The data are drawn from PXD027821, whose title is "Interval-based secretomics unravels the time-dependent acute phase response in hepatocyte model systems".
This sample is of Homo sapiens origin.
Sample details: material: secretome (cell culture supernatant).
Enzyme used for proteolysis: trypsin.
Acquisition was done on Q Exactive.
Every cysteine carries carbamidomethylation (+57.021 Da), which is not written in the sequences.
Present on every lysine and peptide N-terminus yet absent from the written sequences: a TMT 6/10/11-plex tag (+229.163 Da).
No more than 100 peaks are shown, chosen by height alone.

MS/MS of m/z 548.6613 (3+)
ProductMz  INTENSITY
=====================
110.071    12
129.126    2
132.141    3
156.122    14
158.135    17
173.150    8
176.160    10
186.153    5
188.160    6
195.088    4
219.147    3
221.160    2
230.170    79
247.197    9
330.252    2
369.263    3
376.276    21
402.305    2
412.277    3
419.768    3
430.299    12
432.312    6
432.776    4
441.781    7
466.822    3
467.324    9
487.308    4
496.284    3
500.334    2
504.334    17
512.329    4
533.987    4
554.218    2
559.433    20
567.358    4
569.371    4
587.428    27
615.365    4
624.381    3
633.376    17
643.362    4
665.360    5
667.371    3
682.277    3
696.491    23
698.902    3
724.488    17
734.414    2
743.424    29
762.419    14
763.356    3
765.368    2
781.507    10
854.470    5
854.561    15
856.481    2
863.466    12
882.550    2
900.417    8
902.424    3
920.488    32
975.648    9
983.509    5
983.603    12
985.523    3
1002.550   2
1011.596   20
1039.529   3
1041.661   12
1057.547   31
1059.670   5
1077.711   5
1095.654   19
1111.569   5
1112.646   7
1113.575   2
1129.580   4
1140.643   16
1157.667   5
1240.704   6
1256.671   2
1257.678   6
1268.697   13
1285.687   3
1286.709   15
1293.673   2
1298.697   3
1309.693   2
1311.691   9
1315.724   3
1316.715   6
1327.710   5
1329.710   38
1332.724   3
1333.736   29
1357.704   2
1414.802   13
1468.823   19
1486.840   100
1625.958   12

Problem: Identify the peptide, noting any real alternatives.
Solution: KHGTEEQK
Match probability: 99%
Other possibilities: -

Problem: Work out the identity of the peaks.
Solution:
  110.071 H immonium
  129.126 reporter ion
  230.170 cleaved tag
  376.276 y1
  432.776 b4-H2O^2
  441.781 b4^2
  487.308 y2-NH3
  504.334 y2
  559.433 a1
  587.428 b1
  615.365 y3-H2O
  633.376 y3
  696.491 a2
  724.488 b2
  762.419 y4
  781.507 b3
  854.561 a4
  863.466 y5
  882.550 b4
  920.488 y6
  983.603 a5
  1011.596 b5
  1039.529 y7-H2O
  1057.547 y7
  1112.646 a6
  1140.643 b6
  1240.704 a7
  1268.697 b7

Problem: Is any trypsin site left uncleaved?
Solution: The missed-cleavage count is 1, with no cut after K1.

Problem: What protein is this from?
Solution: Short/branched chain specific acyl-CoA dehydrogenase, mitochondrial (ACADSB, P45954), residues 152 to 159.